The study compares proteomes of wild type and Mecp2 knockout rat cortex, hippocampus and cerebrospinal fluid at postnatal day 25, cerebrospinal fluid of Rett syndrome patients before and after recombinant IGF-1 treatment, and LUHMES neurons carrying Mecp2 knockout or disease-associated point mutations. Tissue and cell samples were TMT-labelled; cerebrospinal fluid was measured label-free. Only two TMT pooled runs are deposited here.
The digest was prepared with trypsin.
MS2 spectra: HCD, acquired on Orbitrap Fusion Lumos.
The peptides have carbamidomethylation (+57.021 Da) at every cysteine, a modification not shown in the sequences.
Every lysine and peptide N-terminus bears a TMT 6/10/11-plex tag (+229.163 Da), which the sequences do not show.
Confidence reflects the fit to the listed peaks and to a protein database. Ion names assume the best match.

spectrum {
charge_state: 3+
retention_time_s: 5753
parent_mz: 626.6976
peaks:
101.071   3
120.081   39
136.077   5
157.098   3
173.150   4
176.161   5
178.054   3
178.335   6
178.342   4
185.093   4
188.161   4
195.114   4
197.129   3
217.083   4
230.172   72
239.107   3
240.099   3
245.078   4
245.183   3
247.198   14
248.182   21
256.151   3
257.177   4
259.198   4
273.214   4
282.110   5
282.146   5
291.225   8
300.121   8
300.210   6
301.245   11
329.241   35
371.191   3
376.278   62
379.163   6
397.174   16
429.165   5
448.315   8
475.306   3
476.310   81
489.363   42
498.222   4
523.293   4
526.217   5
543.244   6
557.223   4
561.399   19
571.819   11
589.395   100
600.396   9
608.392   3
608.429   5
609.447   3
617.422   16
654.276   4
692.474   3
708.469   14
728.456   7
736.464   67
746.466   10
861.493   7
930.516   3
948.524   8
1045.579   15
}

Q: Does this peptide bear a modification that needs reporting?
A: No.

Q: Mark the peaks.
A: 376.278 is y1 | 489.363 is y2 | 245.183 is y2++ | 617.422 is y3 | 746.466 is y4 | 861.493 is y5 | 948.524 is y6 | 1045.579 is y7 | 523.293 is y7++ | 571.819 is y8++ | 329.241 is b1 | 476.310 is b2 | 589.395 is b3 | 736.464 is b4 | 600.396 is y3-NH3 | 728.456 is y4-H2O | 930.516 is y6-H2O | 301.245 is a1 | 448.315 is a2 | 561.399 is a3 | 708.469 is a4 | 157.098 is int(PS-CO) | 185.093 is int(PS) | 195.114 is int(PP) | 217.083 is int(DE-CO) | 245.078 is int(DE) | 282.110 is int(PSD-H2O) | 282.146 is int(PPS) | 300.121 is int(PSD) | 397.174 is int(PPSD) | 429.165 is int(PSDE) | 526.217 is int(PPSDE) | 557.223 is int(PSDEQ) | 654.276 is int(PPSDEQ) | 101.071 is immonium Q | 120.081 is immonium F | 230.172 is tag ion

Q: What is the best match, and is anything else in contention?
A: VFIFPPSDEQLK
Probability: 0.99
Other candidates: -

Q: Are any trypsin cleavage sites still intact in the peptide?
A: No.

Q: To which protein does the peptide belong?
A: Immunoglobulin kappa constant (IGKC, P01834, Homo sapiens), residues 8 to 19 (other genes whose proteins hold it: 1).

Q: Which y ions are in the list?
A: y1, y2, y3, y4, y5, y6, y7 and y8.